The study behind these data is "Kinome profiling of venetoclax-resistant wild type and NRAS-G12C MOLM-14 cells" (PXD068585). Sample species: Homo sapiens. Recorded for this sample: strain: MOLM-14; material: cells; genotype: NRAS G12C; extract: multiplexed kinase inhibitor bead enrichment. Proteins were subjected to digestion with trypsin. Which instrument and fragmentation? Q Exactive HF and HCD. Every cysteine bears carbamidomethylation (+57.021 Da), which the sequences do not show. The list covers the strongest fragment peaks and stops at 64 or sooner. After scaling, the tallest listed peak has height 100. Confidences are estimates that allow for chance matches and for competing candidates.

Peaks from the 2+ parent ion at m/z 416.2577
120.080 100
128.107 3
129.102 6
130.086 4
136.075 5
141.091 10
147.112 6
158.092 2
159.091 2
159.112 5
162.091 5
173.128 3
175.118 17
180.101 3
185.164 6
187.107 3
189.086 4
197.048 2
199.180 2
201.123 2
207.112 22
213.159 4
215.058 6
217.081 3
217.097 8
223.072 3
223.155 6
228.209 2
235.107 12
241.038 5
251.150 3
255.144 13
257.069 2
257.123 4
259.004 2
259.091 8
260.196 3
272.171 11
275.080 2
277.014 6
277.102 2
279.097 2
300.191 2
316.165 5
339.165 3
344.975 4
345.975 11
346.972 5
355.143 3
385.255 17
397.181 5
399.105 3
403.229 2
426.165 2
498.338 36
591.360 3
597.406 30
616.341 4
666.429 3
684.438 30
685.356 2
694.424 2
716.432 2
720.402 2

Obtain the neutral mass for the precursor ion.
It is 830.501 Da, since (m/z − 1.00728) × 2 gives that value.

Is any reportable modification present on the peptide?
The answer is no.

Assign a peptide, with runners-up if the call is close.
FSVLLPR - 0.99

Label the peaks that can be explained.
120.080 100 immonium F
128.107 3 unknown
129.102 6 unknown
130.086 4 unknown
136.075 5 unknown
141.091 10 unknown
147.112 6 unknown
158.092 2 y1-NH3
159.091 2 unknown
159.112 5 SV-CO internal
162.091 5 unknown
173.128 3 unknown
175.118 17 y1
180.101 3 unknown
185.164 6 VL-CO internal
187.107 3 SV internal
189.086 4 unknown
197.048 2 unknown
199.180 2 unknown
201.123 2 unknown
207.112 22 a2
213.159 4 VL internal
215.058 6 unknown
217.081 3 unknown
217.097 8 b2-H2O
223.072 3 unknown
223.155 6 unknown
228.209 2 unknown
235.107 12 b2
241.038 5 unknown
251.150 3 unknown
255.144 13 y2-NH3
257.069 2 unknown
257.123 4 unknown
259.004 2 unknown
259.091 8 unknown
260.196 3 unknown
272.171 11 y2
275.080 2 unknown
277.014 6 unknown
277.102 2 unknown
279.097 2 unknown
300.191 2 SVL internal
316.165 5 b3-H2O
339.165 3 unknown
344.975 4 unknown
345.975 11 unknown
346.972 5 unknown
355.143 3 unknown
385.255 17 y3
397.181 5 unknown
399.105 3 unknown
403.229 2 unknown
426.165 2 unknown
498.338 36 y4
591.360 3 unknown
597.406 30 y5
616.341 4 unknown
666.429 3 y6-H2O
684.438 30 y6
685.356 2 unknown
694.424 2 unknown
716.432 2 unknown
720.402 2 unknown

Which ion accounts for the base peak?
You are looking at immonium F at m/z 120.080, which corresponds to the immonium ion of phenylalanine.